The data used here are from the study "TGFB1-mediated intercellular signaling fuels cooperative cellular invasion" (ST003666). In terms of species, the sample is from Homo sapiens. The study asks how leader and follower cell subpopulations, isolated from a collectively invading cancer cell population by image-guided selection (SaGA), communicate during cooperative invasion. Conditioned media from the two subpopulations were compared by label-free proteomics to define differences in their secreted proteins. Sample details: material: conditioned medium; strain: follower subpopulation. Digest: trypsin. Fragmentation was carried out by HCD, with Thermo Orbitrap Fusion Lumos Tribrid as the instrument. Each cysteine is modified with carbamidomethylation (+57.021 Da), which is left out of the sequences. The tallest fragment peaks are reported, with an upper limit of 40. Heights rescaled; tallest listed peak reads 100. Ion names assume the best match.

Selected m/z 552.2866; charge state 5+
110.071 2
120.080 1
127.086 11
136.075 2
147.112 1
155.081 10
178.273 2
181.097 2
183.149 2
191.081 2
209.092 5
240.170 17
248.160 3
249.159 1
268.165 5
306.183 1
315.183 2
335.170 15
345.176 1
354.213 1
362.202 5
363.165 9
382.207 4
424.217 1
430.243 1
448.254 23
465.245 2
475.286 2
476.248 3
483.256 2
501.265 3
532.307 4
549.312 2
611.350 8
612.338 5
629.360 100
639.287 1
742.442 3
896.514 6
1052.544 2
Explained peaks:
- 306.183: y5^2
- 1052.544: y10
- 424.217: b4-18
- 110.071: imm(H)
- 120.080: imm(F)
- 136.075: imm(Y)
Leading candidate: QAELLLPGAEFHHYVGGPTETHVVR (uncertain, 60%)
Observed mass: 2756.397 Da